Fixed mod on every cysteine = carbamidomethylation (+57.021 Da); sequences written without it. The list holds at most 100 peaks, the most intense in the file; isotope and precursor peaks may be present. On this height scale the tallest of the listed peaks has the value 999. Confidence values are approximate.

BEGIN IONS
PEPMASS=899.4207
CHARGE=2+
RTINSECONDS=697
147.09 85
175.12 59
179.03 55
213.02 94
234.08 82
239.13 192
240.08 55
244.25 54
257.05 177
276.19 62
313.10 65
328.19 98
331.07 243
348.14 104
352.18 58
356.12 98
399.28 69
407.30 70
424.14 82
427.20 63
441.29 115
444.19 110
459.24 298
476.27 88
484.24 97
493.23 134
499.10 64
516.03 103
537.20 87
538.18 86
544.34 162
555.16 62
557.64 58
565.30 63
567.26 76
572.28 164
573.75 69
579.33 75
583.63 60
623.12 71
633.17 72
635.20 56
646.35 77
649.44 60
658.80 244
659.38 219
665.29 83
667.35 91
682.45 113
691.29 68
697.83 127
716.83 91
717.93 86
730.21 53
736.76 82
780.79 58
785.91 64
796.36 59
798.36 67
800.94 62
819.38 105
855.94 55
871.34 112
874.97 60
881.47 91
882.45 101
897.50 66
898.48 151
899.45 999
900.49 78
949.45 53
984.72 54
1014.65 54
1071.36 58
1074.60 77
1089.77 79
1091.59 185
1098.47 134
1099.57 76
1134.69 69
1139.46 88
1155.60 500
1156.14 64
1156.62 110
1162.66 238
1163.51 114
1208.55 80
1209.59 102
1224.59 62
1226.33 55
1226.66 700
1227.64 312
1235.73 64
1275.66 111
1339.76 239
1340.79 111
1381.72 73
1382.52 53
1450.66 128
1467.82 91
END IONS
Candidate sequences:
1. MAQQIAGNSTM(ox)GVQMSK [firm]
Modifications: oxidation on M11; Formula: C71H124N22O26S3; Share of listed intensity explained: 37%; Cleavages seen: 11 of 16; Protein: Enoyl-CoA hydratase/isomerase (Nmar_1308, A9A2G5); Location: 193-209; Precursor neutral mass: 1796.827 Da; Stretches of unproven order: M1-A2, N8-T10, G12-V13, Q14-M15
Fragment assignments:
1226.66 → y12
1155.60 → y11
1227.64 → y12 13C
459.24 → b4
331.07 → b3
1339.76 → y13
572.28 → b5
544.34 → a5
1098.47 → y10
493.23 → y4
1450.66 → y14-17
441.29 → b4-18
682.45 → b7-18
1340.79 → y13 13C
348.14 → y3-17
1467.82 → y14
476.27 → y4-17
147.09 → y1
234.08 → y2
1208.55 → y12-18
1099.57 → y10 13C
798.36 → y15^2
313.10 → b3-18
555.16 → b5-17
649.44 → y6
175.12 → a2
796.36 → y7

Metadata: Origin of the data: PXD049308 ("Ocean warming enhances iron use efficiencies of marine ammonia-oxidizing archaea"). The specimen is from Nitrosopumilus maritimus SCM1. The sample: strain: SCM1; material: whole cells; medium: trace metal clean medium with 1 mM ammonia. Protein digestion was performed with trypsin. Spectra were acquired on Orbitrap Fusion. Fragment tolerance: 0.5 m/z.